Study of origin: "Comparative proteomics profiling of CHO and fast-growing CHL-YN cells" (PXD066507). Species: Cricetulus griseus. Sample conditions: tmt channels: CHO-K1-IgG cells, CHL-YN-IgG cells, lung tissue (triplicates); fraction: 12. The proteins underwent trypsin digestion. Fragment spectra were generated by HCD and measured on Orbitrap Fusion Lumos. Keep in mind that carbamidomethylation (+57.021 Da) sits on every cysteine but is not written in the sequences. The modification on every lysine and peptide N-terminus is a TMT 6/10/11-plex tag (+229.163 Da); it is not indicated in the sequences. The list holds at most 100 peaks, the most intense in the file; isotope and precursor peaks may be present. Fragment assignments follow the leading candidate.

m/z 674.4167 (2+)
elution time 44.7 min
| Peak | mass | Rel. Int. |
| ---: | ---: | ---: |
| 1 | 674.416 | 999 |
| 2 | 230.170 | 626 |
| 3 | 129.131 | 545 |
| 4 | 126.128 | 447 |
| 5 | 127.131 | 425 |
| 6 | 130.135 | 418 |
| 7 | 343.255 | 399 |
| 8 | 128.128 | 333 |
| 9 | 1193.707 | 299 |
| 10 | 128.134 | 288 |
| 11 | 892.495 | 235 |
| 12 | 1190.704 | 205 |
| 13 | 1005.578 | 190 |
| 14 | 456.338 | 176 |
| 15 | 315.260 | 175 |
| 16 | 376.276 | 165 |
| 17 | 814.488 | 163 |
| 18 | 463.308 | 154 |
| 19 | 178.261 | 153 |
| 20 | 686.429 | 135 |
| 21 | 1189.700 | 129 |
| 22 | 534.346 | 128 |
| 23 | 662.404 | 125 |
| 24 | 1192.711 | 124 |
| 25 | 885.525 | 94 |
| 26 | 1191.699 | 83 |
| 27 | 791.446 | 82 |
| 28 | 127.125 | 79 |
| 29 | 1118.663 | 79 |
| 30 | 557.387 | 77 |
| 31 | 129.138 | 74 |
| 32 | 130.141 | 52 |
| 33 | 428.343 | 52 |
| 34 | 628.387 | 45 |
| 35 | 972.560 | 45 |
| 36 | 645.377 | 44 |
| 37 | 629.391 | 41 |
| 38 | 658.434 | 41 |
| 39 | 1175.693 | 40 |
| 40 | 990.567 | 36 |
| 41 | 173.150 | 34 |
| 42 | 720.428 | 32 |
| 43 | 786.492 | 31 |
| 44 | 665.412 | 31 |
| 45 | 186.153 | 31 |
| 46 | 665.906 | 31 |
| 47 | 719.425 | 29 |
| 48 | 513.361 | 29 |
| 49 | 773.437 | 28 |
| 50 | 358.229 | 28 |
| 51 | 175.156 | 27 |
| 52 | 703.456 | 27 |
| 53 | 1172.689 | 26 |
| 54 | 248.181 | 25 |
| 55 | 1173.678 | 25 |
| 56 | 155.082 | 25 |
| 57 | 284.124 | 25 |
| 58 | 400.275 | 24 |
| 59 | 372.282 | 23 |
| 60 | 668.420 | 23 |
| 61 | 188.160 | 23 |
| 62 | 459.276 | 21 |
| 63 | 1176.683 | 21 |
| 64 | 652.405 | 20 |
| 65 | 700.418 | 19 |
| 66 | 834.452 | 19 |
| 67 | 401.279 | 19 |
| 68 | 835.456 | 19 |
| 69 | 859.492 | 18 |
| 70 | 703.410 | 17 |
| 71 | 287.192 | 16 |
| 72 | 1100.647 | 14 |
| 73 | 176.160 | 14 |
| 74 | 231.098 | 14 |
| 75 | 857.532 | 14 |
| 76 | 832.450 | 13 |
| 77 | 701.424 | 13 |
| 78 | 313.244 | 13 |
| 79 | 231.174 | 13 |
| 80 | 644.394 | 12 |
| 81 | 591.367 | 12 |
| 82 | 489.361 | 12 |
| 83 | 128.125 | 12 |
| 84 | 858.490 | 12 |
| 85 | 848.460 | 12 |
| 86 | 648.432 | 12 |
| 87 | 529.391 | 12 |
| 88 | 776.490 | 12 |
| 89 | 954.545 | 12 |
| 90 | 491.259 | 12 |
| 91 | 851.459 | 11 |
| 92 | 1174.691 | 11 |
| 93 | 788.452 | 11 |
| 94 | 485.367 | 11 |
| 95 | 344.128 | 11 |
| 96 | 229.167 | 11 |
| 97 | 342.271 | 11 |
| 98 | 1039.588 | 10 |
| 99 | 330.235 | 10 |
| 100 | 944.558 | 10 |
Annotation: y1 +K at 376.28, y2 +S at 463.31, y3 +A at 534.35, y4 +Q at 662.40, y5 +E at 791.45, y6 +T at 892.50, y7 +I at 1005.58, b1 +L at 343.26, b2 +I at 456.34, b3 +T at 557.39, b4 +E at 686.43, b5 +Q at 814.49, b6 +A at 885.53, b7 +S at 972.56, y4-18 at 644.39, y4-17 at 645.38, y5-18 at 773.44, b4-18 at 668.42, b7-18 at 954.55, a1 at 315.26, a2 at 428.34, a3 at 529.39, a4 at 658.43, a5 at 786.49, a6 at 857.53, a7 at 944.56, precursor-18(2+) at 665.41, precursor(2+) at 674.42, internal TE at 231.10, tag ion at 230.17, tag reporter at 126.13, tag reporter at 127.13, tag reporter at 127.13, tag reporter at 128.13, tag reporter at 128.13, tag reporter at 128.13, tag reporter at 129.13, tag reporter at 129.14, tag reporter at 130.14, tag reporter at 130.14, tag ion isotope at 231.17
Candidate: LITEQASK
Confidence: 0.99
Next best: none close
Modified residues: only the fixed ones
Mass error: +1.0 ppm
Matched intensity: 77%
Bond coverage: 7 of 7
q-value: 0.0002
Order not shown by the fragments: none